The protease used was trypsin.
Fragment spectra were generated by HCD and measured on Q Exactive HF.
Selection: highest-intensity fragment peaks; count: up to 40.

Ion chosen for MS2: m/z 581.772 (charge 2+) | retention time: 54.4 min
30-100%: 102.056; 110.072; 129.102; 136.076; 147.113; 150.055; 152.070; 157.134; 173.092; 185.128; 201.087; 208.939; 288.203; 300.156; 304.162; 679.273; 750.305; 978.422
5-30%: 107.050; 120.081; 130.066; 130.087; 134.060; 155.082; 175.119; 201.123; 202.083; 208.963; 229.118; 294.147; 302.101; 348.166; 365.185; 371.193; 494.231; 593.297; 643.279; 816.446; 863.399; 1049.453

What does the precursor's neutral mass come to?
Computed: 1161.529 Da. Method: (m/z − 1.00728) × 2.

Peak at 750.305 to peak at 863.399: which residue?
The observed gap, 113.094, agrees with the residue mass of leucine or isoleucine (L/I), 113.084.

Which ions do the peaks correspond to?
175.119: y(1) | 304.162: y(2) | 679.273: y(5) | 750.305: y(6) | 863.399: y(7) | 978.422: y(8) | 1049.453: y(9) | 185.128: b(2) | 300.156: b(3) | 157.134: a(2) | 371.193: int ADLA | 102.056: imm E

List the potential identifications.
LADLAMEDER
Certainty: 99%
Runners-up: none in contention

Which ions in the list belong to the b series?
b2 and b3.

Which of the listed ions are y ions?
y1, y2, y5, y6, y7, y8 and y9.

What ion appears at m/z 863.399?
You are looking at y(7) at m/z 863.399, which corresponds to the last 7 residues (LAMEDER), charge 1+.